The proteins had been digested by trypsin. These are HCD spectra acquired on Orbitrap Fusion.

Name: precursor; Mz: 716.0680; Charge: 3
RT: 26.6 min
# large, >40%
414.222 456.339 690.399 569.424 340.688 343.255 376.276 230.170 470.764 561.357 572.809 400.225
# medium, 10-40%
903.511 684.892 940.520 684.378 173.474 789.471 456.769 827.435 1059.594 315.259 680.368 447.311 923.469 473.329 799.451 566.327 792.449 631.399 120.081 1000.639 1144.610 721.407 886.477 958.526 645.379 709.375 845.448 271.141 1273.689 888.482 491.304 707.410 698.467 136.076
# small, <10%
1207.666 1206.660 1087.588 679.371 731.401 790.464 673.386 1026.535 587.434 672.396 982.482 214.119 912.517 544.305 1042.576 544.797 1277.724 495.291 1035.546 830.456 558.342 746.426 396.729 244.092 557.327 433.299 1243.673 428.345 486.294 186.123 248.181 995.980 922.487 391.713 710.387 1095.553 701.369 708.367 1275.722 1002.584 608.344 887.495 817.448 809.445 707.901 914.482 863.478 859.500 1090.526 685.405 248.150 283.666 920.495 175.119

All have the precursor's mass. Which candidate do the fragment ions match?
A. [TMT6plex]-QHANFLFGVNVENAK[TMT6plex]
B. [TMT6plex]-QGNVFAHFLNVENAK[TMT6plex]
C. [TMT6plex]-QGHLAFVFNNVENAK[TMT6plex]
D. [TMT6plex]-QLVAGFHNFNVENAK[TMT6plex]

The answer is A.

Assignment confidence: 98%
Peak labels: 120.081 (immonium F), 186.123 (internal VN-28), 214.119 (internal VN), 230.170 (cleaved tag), 244.092 (internal EN), 248.150 (b2(2+)), 271.141 (internal GVN), 283.666 (b3(2+)), 340.688 (b4(2+)), 376.276 (y1), 414.222 (b5(2+)), 447.311 (y2), 470.764 (b6(2+)), 495.291 (b2), 561.357 (y3), 566.327 (b3), 572.809 (b8(2+)), 672.396 (y4-18), 679.371 (b10(2+)), 680.368 (b4), 690.399 (y4), 710.387 (precursor-17(3+)), 789.471 (y5), 817.448 (y13-18(2+)), 827.435 (b5), 886.477 (y6-17), 903.511 (y6), 940.520 (b6), 1002.584 (y7), 1042.576 (y8-17), 1059.594 (y8), 1087.588 (b7), 1144.610 (b8), 1206.660 (y9), 1207.666 (y9 M+1), 1243.673 (b9)